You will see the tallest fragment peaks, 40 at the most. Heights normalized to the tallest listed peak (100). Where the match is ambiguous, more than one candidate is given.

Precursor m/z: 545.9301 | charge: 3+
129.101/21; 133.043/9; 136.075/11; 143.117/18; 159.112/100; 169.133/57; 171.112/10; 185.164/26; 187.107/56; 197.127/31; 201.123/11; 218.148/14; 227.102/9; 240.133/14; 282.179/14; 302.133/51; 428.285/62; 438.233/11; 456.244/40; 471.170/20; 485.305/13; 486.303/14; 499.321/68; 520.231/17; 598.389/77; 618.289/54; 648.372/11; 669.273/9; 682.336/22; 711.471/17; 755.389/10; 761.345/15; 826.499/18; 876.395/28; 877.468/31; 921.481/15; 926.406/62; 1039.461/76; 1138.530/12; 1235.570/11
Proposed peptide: SVDVPVYDFNTHSR
Reliability: 0.90
Mods: none; Molecular formula: C72H106N20O24; Calculated mass: 1634.7689 Da; Precursor error: -0.3 ppm; Share of listed intensity explained: 36%; Bond coverage: 6 of 13; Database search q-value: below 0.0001; Protein's organism: Caenorhabditis elegans
Identified fragments: 876.395 (y7+), 1039.461 (y8+), 520.231 (y8++), 1138.530 (y9+), 1235.570 (y10+), 618.289 (y10++), 187.107 (b2+), 302.133 (b3+), 159.112 (a2+), 136.075 (Imm-Y)

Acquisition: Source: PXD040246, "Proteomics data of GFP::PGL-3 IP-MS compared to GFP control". The sample material stems from Caenorhabditis elegans. Conditions of this sample: material: embryos; treatment: heat stress (26 °C); extract: GFP-Trap immunoprecipitation. Proteins were subjected to digestion with trypsin. The instrument in this experiment was Orbitrap Exploris 480; ions were fragmented by HCD.